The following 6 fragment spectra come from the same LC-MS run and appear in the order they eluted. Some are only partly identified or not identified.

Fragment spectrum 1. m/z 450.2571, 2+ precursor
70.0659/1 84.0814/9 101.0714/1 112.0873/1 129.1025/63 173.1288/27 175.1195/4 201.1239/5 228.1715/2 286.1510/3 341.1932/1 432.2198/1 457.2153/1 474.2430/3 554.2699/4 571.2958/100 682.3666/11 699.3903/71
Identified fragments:
ion	m/z
y1	175.1195
y4	474.2430
y5	571.2958
y5(2+)	286.1510
y6	699.3903
b2	201.1239
y4-NH3	457.2153
y5-NH3	554.2699
y6-NH3	682.3666
a2	173.1288
internal VK	228.1715
immonium P	70.0659
immonium K-NH3	84.0814
immonium R-NH3	112.0873
Plausible peptides:
#1 TVKPNANR (prob. 85%)
Theoretical neutral mass: 898.4985 Da
Matched intensity: 79%
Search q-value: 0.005
Protein match: Galectin-3 (LGALS3, P17931)
Location: 137-144

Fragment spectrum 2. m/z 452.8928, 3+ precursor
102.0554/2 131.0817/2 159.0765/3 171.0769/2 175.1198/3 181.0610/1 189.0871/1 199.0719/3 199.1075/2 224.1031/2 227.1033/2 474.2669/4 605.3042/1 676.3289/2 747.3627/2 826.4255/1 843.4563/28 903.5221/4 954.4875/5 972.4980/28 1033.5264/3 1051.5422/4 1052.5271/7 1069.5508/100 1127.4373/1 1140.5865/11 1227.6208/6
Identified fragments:
ion	m/z
y1	175.1198
y7	843.4563
y8	972.4980
y9	1069.5508
y10	1140.5865
y11	1227.6208
y7-NH3	826.4255
y8-H2O	954.4875
y9-H2O	1051.5422
y9-NH3	1052.5271
y11-H2O(2+)	605.3042
b2-H2O	199.0719
a1	102.0554
a2	189.0871
internal SA-CO	131.0817
internal SA	159.0765
internal PE-CO	199.1075
internal PE	227.1033
Plausible peptides:
#1 ESAPEGQAQQRR (prob. 98%)
Theoretical neutral mass: 1355.6542 Da
Matched intensity: 91%
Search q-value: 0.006
Protein match: Y-box-binding protein 1 (YBX1, P67809)
Location: 175-186

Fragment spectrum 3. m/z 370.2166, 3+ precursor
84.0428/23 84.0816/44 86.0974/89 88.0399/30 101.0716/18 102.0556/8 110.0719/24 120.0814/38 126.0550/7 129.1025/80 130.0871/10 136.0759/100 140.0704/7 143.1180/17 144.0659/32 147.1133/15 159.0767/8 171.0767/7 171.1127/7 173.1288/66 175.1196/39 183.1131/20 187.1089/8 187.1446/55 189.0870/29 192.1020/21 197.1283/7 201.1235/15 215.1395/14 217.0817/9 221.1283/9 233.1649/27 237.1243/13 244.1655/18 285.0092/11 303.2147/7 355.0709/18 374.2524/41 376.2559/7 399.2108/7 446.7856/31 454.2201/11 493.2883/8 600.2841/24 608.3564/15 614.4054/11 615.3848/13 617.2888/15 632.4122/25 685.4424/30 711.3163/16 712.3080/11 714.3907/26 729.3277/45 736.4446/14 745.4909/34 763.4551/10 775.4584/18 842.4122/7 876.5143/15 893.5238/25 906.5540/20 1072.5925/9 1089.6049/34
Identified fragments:
ion	m/z
y1	147.1133
y3	376.2559
y5	632.4122
y6	745.4909
y7(2+)	446.7856
b2	217.0817
y1-H2O	129.1025
y1-NH3	130.0871
y4-NH3(2+)	244.1655
y5-H2O	614.4054
y5-NH3	615.3848
a1	88.0399
a2	189.0870
immonium K-NH3	84.0816
immonium L/I	86.0974
immonium Q	101.0716
immonium F	120.0814
Plausible peptides:
#1 DTFIQKTKK (prob. 98%)
Theoretical neutral mass: 1107.6288 Da
Matched intensity: 34%
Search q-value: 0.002
Protein match: Vesicle-trafficking protein SEC22b (SEC22B, O75396)
Location: 116-124
Further peaks fit a co-eluting peptide: YTIENSSHR, 3+, precursor 369.51. Ions: y1 175.1196, y3 399.2108, y5 600.2841, y6 729.3277, y7 842.4122

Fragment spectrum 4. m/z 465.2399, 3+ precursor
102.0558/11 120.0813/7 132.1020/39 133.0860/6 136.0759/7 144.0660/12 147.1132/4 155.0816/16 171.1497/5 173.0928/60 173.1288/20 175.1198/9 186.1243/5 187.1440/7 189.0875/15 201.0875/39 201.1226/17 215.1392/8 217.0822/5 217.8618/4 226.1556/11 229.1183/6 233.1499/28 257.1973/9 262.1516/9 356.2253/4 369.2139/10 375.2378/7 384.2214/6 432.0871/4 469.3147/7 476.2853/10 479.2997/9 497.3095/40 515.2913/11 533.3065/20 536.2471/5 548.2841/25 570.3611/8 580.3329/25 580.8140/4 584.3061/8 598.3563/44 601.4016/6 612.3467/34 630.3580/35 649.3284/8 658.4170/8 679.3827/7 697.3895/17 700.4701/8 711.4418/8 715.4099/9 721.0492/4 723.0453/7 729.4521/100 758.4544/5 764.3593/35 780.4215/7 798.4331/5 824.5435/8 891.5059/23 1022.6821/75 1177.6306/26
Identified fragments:
ion	m/z
y1	175.1198
y2	262.1516
y3	375.2378
y4	476.2853
y5	533.3065
y6	630.3580
y10	1177.6306
b2	217.0822
b4	536.2471
b5	649.3284
b6	764.3593
y5-H2O	515.2913
y6-H2O	612.3467
y10-NH3(2+)	580.8140
a2	189.0875
internal PGTI	369.2139
internal YRLD	548.2841
immonium Y	136.0759
Plausible peptides:
#1 DTYRLDPGTISR (prob. 99%)
Theoretical neutral mass: 1392.6997 Da
Matched intensity: 26%
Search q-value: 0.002
Protein match: Prolyl 4-hydroxylase subunit alpha-2 (P4HA2, O15460)
Location: 141-152

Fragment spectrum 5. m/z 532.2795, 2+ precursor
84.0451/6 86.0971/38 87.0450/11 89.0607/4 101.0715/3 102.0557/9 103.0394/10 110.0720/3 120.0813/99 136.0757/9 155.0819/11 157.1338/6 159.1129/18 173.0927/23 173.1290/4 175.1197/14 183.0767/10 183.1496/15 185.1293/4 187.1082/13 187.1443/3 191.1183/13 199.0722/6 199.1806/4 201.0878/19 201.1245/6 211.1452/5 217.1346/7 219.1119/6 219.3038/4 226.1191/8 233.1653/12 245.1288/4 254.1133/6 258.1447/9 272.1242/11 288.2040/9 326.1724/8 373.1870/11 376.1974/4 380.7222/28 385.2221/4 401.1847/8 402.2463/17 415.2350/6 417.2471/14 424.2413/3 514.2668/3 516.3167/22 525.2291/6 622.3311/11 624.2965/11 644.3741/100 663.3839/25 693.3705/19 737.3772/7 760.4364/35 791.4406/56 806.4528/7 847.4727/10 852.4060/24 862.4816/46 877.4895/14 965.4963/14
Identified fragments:
ion	m/z
y2	288.2040
y3	417.2471
y4	516.3167
y5	663.3839
y6	760.4364
y6(2+)	380.7222
y7	847.4727
y7(2+)	424.2413
y7-H2O(2+)	415.2350
b2-H2O	199.0722
a1	102.0557
internal VER	385.2221
immonium E-H2O	84.0451
immonium L/I	86.0971
immonium F	120.0813
Plausible peptides:
#1 ESSPFVERL (prob. 80%)
Further peaks fit a co-eluting peptide: EAAFIENLR, 2+, precursor 531.78. Ions: y1 175.1197, b2 201.0878, b3 272.1242, y3 402.2463, y5 644.3741, y6 791.4406, y7 862.4816

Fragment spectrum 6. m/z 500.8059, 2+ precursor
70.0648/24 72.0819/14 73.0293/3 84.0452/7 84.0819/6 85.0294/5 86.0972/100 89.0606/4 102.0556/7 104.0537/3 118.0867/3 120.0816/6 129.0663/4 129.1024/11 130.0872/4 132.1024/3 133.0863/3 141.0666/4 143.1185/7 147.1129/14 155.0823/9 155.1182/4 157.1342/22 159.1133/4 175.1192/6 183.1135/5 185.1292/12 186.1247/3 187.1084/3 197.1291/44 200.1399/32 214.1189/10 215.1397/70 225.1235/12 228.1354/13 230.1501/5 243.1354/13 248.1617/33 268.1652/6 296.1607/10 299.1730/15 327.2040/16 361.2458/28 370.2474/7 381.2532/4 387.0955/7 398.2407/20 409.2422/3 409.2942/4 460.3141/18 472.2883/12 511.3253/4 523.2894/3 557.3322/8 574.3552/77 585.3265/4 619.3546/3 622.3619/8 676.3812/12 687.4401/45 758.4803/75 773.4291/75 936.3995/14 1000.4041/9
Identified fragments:
ion	m/z
y1	147.1129
y2	248.1617
y3	361.2458
y4	460.3141
y5	574.3552
y6	687.4401
y7	758.4803
b2	243.1354
y1-H2O	129.1024
y1-NH3	130.0872
y2-H2O	230.1501
y5-NH3	557.3322
b2-H2O	225.1235
b3-H2O	296.1607
b4-H2O	409.2422
b5-H2O	523.2894
b6-H2O	622.3619
a1	102.0556
a2	215.1397
internal LA-CO	157.1342
internal LA	185.1292
internal NV-CO	186.1247
internal LN-CO	200.1399
internal NV	214.1189
internal LN	228.1354
internal ALN	299.1730
internal LNV	327.2040
internal ALNV	398.2407
immonium V	72.0819
immonium E-H2O	84.0452
immonium K-NH3	84.0819
immonium L/I	86.0972
Plausible peptides:
#1 ELALNVITK (prob. 99%)
Theoretical neutral mass: 999.5964 Da
Matched intensity: 70%
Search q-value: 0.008
Protein match: Cyclin-H (CCNH, P51946)
Location: 284-292

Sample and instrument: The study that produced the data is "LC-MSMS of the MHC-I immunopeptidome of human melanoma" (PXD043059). Sample organism: Homo sapiens. Sample details: extract: MHC class I immunoprecipitated peptides. A protease was not used on the sample before the peptides were measured. Analysis was carried out on orbitrap.